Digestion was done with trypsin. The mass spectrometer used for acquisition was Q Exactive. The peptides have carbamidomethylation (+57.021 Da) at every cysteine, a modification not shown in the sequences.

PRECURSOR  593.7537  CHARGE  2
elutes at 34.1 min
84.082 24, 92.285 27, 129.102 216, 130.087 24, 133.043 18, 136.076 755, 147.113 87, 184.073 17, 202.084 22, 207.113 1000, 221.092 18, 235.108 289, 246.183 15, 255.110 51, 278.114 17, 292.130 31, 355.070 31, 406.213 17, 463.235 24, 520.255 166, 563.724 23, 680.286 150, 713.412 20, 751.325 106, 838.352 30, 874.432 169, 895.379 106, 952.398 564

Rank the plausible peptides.
* AYGGSACGGCVK (confidence 99%)

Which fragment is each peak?
84.082 K-NH3 immonium; 129.102 y1-H2O; 130.087 y1-NH3; 133.043 C(cam) immonium; 136.076 Y immonium; 147.113 y1; 184.073 internal GGS-H2O; 202.084 internal GGS; 207.113 a2; 221.092 internal YG; 235.108 b2; 246.183 y2; 278.114 internal YGG; 292.130 b3; 406.213 y3; 463.235 y4; 520.255 y5; 680.286 y6; 751.325 y7; 838.352 y8; 895.379 y9; 952.398 y10

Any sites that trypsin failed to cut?
No missed sites.

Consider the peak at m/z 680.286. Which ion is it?
The identity of the m/z 680.286 peak is y6: the last 6 residues (CGGCVK), charge 1+.

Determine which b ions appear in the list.
b2 and b3.

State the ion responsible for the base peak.
At m/z 207.113 the ion is a2, which denotes the first 2 residues (AY), charge 1+, minus CO.